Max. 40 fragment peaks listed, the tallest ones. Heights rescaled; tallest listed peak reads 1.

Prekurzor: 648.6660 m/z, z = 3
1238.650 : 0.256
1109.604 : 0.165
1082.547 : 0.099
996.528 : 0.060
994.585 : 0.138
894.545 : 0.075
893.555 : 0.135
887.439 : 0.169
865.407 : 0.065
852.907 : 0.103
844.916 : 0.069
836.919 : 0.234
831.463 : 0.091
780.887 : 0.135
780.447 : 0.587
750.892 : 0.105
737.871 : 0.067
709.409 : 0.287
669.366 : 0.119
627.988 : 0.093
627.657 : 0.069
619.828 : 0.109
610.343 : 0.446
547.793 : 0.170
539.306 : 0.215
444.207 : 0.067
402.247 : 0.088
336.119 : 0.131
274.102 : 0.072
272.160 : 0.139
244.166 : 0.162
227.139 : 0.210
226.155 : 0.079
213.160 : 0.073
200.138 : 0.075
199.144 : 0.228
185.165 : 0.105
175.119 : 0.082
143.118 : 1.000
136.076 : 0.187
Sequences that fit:
* (+57.02)-LTGDYVEDTIAVAHNLR - fair
Observed mass: 1942.976 Da
Annotated peaks: 136.08 Imm-Y; 143.12 a1; 175.12 y1; 244.17 a2; 272.16 b2; 274.10 int. TGD; 336.12 int. GDY; 402.25 y3; 444.21 b4; 539.31 y4; 610.34 y5; 619.83 y11^2; 669.37 y12^2; 709.41 y6; 750.89 y13^2; 780.45 y7; 836.92 y15^2; 887.44 y16^2; 994.59 y9; 1109.60 y10; 1238.65 y11

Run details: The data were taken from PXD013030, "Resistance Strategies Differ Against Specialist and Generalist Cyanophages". Digestion: trypsin. Peptides were fragmented with HCD and the spectra were recorded on Q Exactive.